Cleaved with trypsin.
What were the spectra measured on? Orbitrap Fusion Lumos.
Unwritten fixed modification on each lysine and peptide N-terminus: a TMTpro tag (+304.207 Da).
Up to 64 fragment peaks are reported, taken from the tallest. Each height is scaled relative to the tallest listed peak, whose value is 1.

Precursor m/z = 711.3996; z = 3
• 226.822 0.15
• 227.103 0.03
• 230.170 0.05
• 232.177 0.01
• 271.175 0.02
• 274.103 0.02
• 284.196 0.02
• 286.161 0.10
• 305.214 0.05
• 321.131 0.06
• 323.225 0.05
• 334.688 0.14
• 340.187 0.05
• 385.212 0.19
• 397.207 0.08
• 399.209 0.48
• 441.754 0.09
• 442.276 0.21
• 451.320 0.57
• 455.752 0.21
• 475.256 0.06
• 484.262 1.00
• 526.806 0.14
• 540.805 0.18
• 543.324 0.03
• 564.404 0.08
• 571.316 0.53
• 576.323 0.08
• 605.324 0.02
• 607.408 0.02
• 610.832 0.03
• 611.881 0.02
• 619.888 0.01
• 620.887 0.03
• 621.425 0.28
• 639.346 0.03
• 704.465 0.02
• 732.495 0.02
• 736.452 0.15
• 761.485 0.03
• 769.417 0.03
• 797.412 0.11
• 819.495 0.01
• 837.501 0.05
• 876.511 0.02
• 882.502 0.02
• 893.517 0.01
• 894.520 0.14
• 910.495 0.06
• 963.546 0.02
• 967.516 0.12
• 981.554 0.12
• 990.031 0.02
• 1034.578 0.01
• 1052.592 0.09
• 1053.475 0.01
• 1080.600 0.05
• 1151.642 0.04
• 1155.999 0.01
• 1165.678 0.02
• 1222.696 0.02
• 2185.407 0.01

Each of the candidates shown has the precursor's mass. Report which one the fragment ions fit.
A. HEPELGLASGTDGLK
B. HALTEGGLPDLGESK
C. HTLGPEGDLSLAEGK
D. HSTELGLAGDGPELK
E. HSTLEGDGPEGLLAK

HEPELGLASGTDGLK, listed as A. How many b and y ions match? 24 for A, 3 for B, 3 for C, 3 for D and 2 for E.

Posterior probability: 0.99
Marked peaks:
mz,ion
227.103,int(EP)
274.103,int(GTD)
284.196,int(LGL)
286.161,b2^2
305.214,whole tag
334.688,b3^2
340.187,int(PEL)
397.207,int(PELG)
399.209,b4^2
442.276,b1
451.320,y1
455.752,b5^2
475.256,b6-H2O^2
484.262,b6^2
540.805,b7^2
543.324,a2
564.404,y2
571.316,b2
576.323,b8^2
610.832,b9-H2O^2
621.425,y3
639.346,b10-H2O^2
736.452,y4
769.417,a4
797.412,b4
819.495,y5-H2O
837.501,y5
876.511,y6-H2O
882.502,a5
894.520,y6
910.495,b5
963.546,y7-H2O
967.516,b6
981.554,y7
1034.578,y8-H2O
1052.592,y8
1080.600,b7
1151.642,b8
1165.678,y9
1222.696,y10